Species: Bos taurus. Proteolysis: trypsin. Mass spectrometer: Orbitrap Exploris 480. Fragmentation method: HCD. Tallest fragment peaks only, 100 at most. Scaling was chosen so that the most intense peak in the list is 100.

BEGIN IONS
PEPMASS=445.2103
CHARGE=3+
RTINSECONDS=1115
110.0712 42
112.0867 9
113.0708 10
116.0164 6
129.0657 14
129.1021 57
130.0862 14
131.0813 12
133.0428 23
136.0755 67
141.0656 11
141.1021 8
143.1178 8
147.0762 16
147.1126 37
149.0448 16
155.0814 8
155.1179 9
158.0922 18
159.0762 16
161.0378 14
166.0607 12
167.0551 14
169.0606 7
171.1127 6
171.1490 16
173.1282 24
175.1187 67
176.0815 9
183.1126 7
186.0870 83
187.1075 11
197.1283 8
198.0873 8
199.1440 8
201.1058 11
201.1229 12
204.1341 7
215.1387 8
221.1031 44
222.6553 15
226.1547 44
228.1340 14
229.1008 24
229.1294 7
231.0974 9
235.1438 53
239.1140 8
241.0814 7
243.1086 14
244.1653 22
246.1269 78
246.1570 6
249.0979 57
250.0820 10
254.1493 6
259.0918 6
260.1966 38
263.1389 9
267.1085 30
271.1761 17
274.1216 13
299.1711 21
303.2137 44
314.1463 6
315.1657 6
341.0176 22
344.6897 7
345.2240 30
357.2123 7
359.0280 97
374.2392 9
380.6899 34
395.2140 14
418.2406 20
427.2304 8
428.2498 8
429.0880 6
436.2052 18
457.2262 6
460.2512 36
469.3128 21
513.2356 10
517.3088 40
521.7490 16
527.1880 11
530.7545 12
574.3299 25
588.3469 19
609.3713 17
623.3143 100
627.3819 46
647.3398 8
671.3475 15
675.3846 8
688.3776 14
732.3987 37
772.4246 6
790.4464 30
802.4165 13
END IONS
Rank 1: C(cam)LEENNGVDKR 0.70; alternatively C(cam)IEENNGVDKR 0.30
Mass alone cannot separate the I and L versions.
Neutral mass: 1332.609 Da
Fragment assignments (best match): 112.0867 -> imm(R-17), 133.0428 -> a1, 158.0922 -> y1-17, 175.1187 -> y1, 246.1269 -> a2, 274.1216 -> b2, 303.2137 -> y2, 344.6897 -> y6(2+), 418.2406 -> y3, 457.2262 -> y8-18(2+), 517.3088 -> y4, 521.7490 -> y9-18(2+), 530.7545 -> y9(2+), 574.3299 -> y5, 671.3475 -> y6-17, 688.3776 -> y6, 802.4165 -> y7